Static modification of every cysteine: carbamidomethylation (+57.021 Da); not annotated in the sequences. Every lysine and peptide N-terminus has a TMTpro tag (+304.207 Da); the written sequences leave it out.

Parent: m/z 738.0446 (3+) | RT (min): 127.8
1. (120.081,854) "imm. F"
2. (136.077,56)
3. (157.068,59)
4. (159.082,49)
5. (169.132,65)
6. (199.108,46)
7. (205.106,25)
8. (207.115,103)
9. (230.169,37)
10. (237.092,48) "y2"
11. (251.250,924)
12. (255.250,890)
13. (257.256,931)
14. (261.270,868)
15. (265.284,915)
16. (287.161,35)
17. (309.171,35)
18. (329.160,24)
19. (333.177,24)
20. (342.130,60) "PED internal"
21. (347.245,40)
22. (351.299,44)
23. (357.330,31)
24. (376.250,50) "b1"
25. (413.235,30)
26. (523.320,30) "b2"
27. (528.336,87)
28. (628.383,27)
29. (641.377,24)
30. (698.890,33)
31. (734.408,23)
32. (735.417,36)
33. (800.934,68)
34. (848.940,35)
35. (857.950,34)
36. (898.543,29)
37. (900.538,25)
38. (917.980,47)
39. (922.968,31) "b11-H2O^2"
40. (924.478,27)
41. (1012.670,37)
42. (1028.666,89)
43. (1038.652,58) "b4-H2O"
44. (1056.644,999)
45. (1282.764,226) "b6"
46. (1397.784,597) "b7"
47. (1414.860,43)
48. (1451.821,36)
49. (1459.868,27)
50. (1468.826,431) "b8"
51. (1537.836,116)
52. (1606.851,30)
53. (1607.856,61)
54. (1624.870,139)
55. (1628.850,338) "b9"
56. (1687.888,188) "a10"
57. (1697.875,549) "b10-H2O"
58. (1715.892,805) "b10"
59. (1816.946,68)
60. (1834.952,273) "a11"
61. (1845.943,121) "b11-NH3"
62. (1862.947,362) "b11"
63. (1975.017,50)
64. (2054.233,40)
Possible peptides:
1. AFTKPEDACSFIMS [almost certain]
Modifications: only the fixed ones
Intensity explained: 40%
Bond coverage: 9 of 13
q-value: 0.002
Specificity: one end was not made by the enzyme

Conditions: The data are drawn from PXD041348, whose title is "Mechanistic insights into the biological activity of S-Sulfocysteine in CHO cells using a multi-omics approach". The sample was obtained from Cricetulus griseus. Sample details: run type: fraction series; strain: CHO-K1 GS; material: cells; extract: tryptic peptides, high pH reversed-phase fraction; fraction: fraction 3. Digest: trypsin. Data were collected on timsTOF Pro.